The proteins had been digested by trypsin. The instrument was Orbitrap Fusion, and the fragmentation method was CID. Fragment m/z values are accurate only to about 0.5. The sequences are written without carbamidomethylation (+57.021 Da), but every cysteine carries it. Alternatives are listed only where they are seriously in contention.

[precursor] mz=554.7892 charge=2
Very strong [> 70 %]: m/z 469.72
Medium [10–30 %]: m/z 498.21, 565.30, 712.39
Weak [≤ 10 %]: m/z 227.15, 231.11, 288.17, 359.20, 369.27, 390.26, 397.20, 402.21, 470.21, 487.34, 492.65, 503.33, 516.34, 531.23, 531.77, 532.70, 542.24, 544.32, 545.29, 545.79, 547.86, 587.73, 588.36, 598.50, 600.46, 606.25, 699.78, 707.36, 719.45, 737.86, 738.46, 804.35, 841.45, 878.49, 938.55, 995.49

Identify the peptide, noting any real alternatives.
1) LGPEFYNIR - secure, 99%

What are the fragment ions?
288.17: y2 | 402.21: y3 | 565.30: y4 | 712.39: y5 | 841.45: y6 | 938.55: y7 | 469.72: y7++ | 995.49: y8 | 498.21: y8++ | 397.20: b4 | 544.32: b5 | 707.36: b6 | 804.35: b7-NH3 | 516.34: a5 | 545.79: prec-H2O++

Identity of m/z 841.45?
That peak, m/z 841.45, is y6: the last 6 residues (EFYNIR), charge 1+.

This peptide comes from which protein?
phenylalanine--tRNA ligase (AB1Y20_001327, A0AB34KAJ1), residues 491 to 499.

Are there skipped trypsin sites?
Missed sites: 0.